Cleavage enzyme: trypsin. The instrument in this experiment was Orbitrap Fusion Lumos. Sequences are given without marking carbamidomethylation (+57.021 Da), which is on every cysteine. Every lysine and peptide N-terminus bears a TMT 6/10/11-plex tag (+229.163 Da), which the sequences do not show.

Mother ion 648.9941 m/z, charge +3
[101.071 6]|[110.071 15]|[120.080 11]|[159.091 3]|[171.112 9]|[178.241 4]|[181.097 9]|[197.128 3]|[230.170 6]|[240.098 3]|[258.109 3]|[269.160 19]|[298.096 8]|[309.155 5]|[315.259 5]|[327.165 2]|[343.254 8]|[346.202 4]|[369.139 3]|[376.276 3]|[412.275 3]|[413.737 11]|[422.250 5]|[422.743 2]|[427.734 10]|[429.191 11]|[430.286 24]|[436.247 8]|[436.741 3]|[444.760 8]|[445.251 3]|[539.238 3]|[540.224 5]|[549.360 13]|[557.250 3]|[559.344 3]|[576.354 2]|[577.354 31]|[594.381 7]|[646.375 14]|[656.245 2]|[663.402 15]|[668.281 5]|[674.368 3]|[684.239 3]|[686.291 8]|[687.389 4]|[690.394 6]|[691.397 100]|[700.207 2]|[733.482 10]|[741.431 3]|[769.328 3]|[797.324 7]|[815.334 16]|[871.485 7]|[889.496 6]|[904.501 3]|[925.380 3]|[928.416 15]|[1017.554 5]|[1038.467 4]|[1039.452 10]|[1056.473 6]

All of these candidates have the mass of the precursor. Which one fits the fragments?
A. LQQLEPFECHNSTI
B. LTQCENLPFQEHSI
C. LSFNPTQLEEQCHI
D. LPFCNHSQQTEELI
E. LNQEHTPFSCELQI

Best fit: C

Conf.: very high
Fragment matches: imm. Q = 101.071 | imm. H = 110.071 | imm. F = 120.080 | cleaved tag = 230.170 | EQ-H2O internal = 240.098 | EQ internal = 258.109 | y(2) = 269.160 | CH internal = 298.096 | PTQ-H2O internal = 309.155 | a(1) = 315.259 | PTQ internal = 327.165 | b(1) = 343.254 | b(2)-H2O = 412.275 | y(3) = 429.191 | b(2) = 430.286 | y(4)-H2O = 539.238 | y(4)-NH3 = 540.224 | a(3) = 549.360 | y(4) = 557.250 | b(3)-H2O = 559.344 | b(3) = 577.354 | a(4) = 663.402 | y(5)-H2O = 668.281 | b(4)-NH3 = 674.368 | y(5) = 686.291 | b(4) = 691.397 | y(6)-H2O = 797.324 | y(6) = 815.334 | b(6)-H2O = 871.485 | b(6) = 889.496 | y(7) = 928.416 | b(7) = 1017.554 | y(8)-H2O = 1038.467 | y(8)-NH3 = 1039.452 | y(8) = 1056.473